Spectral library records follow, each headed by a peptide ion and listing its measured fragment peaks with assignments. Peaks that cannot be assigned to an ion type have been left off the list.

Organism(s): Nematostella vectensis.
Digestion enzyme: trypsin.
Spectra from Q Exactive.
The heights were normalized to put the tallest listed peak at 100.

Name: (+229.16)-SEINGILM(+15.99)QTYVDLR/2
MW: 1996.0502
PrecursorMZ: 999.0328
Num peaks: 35
112.087 3 Imm-R-NH3
136.075 6 Imm-Y
158.091 5 y1-NH3
175.118 25 y1
230.169 34 tag ion
271.175 5 y2-NH3
288.202 100 y2
317.201 9 b1
386.202 2 y3-NH3
403.229 3 y3
418.248 8 a2
446.243 30 b2
531.332 5 a3
559.327 12 b3
645.375 2 a4
665.358 4 y5
673.369 12 b4
730.391 18 b5
766.407 3 y6
815.479 15 a6
843.474 21 b6
894.462 3 y7
928.563 3 a7
956.558 15 b7
977.501 7 y8-CH4SO
1039.595 6 b8-CH4SO
1090.585 9 y9-CH4SO
1167.657 4 b9-CH4SO
1203.665 2 y10-CH4SO
1260.690 6 y11-CH4SO
1268.704 2 b10-CH4SO
1374.733 10 y12-CH4SO
1487.821 6 y13-CH4SO
1616.854 3 y14-CH4SO
1645.855 12 b13-CH4SO
ID confidence: almost certain, 99%

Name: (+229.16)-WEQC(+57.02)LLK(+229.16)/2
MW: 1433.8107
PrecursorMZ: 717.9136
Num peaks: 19
101.071 2 Imm-Q
102.055 3 Imm-E
133.042 3 Imm-C(cam)
159.091 3 Imm-W
230.169 100 tag ion
376.274 40 y1
388.254 5 a1
416.249 11 b1
489.359 11 y2
517.296 4 a2
545.290 14 b2
602.442 6 y3
673.346 5 b3
762.475 7 y4
833.379 9 b4
890.530 7 y5
918.463 2 a5
946.459 12 b5
1019.573 11 y6
ID confidence: almost certain, 99%

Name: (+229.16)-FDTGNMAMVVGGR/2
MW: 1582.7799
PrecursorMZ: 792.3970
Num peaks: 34
104.053 31 Imm-M
112.087 9 Imm-R-NH3
120.081 9 Imm-F
157.108 3 y1-H2O
158.092 14 y1-NH3
175.118 38 y1
215.113 5 y2-NH3
230.169 100 tag ion
232.139 4 y2
272.134 12 y3-NH3
289.161 9 y3
349.243 12 a1
371.203 8 y4-NH3
377.237 21 b1
388.229 9 y4
487.297 6 y5
492.264 40 b2
593.311 5 b3
618.339 5 y6
650.332 4 b4
689.374 6 y7
764.375 29 b5
820.413 5 y8
895.413 15 b6
917.427 4 y9-NH3
934.455 4 y9
966.451 49 b7
991.476 12 y10
1069.499 4 a8
1092.524 53 y11
1097.492 28 b8
1196.563 13 b9
1207.552 21 y12
1295.632 4 b10
ID confidence: almost certain, 99%

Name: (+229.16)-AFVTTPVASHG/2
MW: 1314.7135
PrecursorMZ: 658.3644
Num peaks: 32
110.071 100 Imm-H
169.133 8 int(PV-CO)
195.087 7 y2-H2O
197.103 7 int(SH-CO)
197.128 7 int(PV)
207.087 2 int(SH-H2O)
213.097 62 y2
225.097 18 int(SH)
230.169 32 tag ion
268.164 4 int(PVA)
273.211 5 a1
282.118 3 y3-H2O
296.134 3 int(ASH)
300.129 18 y3
301.206 13 b1
353.156 2 y4-H2O
355.195 2 int(PVAS)
371.166 8 y4
420.279 3 a2
448.274 17 b2
519.347 3 a3
547.342 16 b3
567.286 3 y6
630.377 7 b4-H2O
648.389 16 b4
649.851 2 parent-NH3 2+
721.442 3 a5
731.425 18 b5-H2O
749.436 26 b5
917.560 2 a7
945.558 4 b7
1016.598 3 b8
ID confidence: almost certain, 99%

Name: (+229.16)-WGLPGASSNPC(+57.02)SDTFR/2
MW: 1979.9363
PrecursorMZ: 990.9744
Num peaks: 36
112.087 5 Imm-R-NH3
120.080 6 Imm-F
133.043 14 Imm-C(cam)
158.092 5 y1-NH3
175.118 33 y1
183.149 8 int(LP-CO)
211.143 4 int(LP)
230.169 97 tag ion
258.090 4 int(PC(+57.02))
322.185 5 y2
388.253 16 a1
416.248 28 b1
423.233 47 y3
445.275 4 a2
460.148 6 int(PC(+57.02)SD)
473.269 80 b2
514.223 5 int(PGASSN)
558.358 51 a3
586.353 80 b3
740.426 7 b5
783.466 4 a6
811.463 9 b6
865.348 6 y7-NH3
882.374 18 y7
898.496 5 b7
996.417 5 y8
1083.447 6 y9
1099.570 20 b9
1170.480 9 y10
1241.518 5 y11
1298.536 9 y12
1377.576 7 y13-H2O
1395.591 100 y13
1508.672 6 y14
1558.710 6 b13
1565.695 25 y15
ID confidence: almost certain, 99%

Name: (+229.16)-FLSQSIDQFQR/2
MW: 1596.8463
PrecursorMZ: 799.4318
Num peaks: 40
101.071 10 Imm-Q
112.087 6 Imm-R-NH3
120.081 19 Imm-F
158.092 6 y1-NH3
175.118 39 y1
201.122 4 int(LS)
230.169 100 tag ion
244.092 6 int(DQ)
276.133 6 int(QF)
286.150 9 y2-NH3
303.176 4 y2
349.242 21 a1
377.237 49 b1
433.218 7 y3-NH3
450.243 5 y3
462.326 7 a2
490.321 23 b2
559.342 3 b3-H2O
560.292 8 y4-H2O
577.352 13 b3
578.302 75 y4
676.303 3 y5-NH3
677.417 4 a4
693.329 6 y5
705.411 14 b4
764.449 3 a5
774.433 12 b5-H2O
792.442 25 b5
806.415 4 y6
877.529 4 a6
887.513 3 b6-H2O
893.443 9 y7
905.525 8 b6
1020.553 40 b7
1021.497 5 y8
1108.535 29 y9
1120.623 3 a8
1148.610 13 b8
1221.619 25 y10
1295.677 7 b9
ID confidence: almost certain, 99%